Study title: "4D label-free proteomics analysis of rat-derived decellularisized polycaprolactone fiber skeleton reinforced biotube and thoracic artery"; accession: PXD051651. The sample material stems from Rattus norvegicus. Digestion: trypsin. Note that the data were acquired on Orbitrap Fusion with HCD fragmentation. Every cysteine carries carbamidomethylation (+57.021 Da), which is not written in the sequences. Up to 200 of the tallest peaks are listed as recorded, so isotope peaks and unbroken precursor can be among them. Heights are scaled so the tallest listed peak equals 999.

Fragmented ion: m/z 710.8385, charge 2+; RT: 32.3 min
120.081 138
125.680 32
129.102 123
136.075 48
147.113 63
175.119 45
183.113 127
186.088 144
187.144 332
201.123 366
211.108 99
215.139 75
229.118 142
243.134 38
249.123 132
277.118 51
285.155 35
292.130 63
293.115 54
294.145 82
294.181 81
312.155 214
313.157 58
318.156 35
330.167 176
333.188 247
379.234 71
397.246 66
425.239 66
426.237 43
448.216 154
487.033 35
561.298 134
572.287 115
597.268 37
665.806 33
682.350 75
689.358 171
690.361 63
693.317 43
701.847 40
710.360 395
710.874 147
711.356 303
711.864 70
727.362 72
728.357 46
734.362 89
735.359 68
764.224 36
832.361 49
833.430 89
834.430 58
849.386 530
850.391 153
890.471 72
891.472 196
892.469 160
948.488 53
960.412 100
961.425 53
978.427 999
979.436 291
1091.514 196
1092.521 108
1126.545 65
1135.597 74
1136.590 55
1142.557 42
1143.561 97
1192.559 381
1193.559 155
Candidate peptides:
#1 EVTIECQIDGTR | 99%
Modifications: only the fixed ones
Chemical formula: C57H97N17O23S
Error: -2.8 ppm
Backbone bonds with an ion: 9 of 11
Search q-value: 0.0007
Protein: Sodium/potassium-transporting ATPase subunit beta-3 (Atp1b3, Q63377)
Taxon: Rattus norvegicus
Order taken from the database: E1-V2, G10-T11
Annotated peaks: {"175.119": "y1", "187.144": "internal-TI-CO", "201.123": "a2", "211.108": "b2-H2O", "215.139": "internal-TI", "229.118": "b2", "243.134": "internal-IE", "312.155": "b3-H2O", "313.157": "b3-H2O M+1", "330.167": "b3", "333.188": "y3", "425.239": "b4-H2O", "448.216": "y4", "561.298": "y5", "572.287": "b5", "689.358": "y6", "690.361": "y6 M+1", "832.361": "y7-NH3", "849.386": "y7", "850.391": "y7 M+1", "960.412": "y8-H2O", "978.427": "y8", "979.436": "y8 M+1", "1091.514": "y9", "1092.521": "y9 M+1", "1192.559": "y10", "1193.559": "y10 M+1"}